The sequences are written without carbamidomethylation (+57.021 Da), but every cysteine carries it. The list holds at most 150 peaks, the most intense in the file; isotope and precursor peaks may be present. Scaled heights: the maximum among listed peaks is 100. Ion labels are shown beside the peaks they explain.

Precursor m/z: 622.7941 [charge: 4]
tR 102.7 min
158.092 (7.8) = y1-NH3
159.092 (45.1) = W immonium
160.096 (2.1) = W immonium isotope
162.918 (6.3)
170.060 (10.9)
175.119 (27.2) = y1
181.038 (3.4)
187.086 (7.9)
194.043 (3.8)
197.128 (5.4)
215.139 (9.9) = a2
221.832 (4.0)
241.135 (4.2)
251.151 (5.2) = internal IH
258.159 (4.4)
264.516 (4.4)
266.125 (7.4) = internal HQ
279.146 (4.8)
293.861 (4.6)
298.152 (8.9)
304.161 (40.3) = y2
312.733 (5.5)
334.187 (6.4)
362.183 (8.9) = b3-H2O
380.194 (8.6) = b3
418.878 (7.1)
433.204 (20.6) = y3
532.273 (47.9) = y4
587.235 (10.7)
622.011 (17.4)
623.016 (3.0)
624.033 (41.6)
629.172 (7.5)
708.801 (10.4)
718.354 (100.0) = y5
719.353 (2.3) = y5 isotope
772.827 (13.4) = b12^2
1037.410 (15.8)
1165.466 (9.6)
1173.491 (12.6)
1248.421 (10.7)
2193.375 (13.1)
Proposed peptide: EIHQFNRDMEDEILWVEER - high, 90%
Mods: none
Monoisotopic mass: 2487.1489 Da
Share of listed intensity explained: 59%
Cleavages seen: 7 of 18
Order not fixed by the main ion series: E1-H3, Q4-E12

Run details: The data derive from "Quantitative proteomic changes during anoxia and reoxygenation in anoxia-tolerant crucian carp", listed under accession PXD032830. The study asks how the proteome of the anoxia-tolerant crucian carp responds to anoxia and reoxygenation. Brain, heart and liver from fish kept in normoxia, five days of anoxia, or five days of anoxia plus one day of reoxygenation (six fish per group) were analysed by label-free proteomics. The sample: organism: Carassius carassius. Proteolysis was carried out with trypsin. The instrument was Q Exactive.